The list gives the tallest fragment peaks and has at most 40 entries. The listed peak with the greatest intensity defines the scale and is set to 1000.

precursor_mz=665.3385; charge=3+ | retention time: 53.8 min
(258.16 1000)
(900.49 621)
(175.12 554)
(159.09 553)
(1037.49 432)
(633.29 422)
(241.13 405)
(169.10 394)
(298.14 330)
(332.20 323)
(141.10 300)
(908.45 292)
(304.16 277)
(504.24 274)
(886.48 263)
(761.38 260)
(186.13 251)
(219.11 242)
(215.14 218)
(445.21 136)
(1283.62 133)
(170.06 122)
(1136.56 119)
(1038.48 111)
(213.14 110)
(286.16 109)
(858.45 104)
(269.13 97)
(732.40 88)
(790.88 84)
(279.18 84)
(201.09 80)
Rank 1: WVKPAEFVEFKEEAER - very strong, 99%
PTMs: none
Theoretical neutral mass: 1992.9945 Da
Precursor error: -0.4 ppm
Intensity explained: 67%
Bond coverage: 11 of 15
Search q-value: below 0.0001
Fragment annotation: 175.12 y1, 304.16 y2, 504.24 y4, 633.29 y5, 761.38 y6, 908.45 y7, 1037.49 y8, 1136.56 y9, 1283.62 y10, 790.88 y13^2, 286.16 b2, 858.45 b7, 258.16 a2, 141.10 PA-CO internal, 169.10 PA internal, 201.09 AE internal, 298.14 PAE internal, 445.21 PAEF internal, 159.09 immonium W

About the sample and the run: The biological source of the sample is Microbacterium sp. Conditions of this sample: strain: HG3. Protein cleavage by trypsin. MS instrument: Q Exactive HF.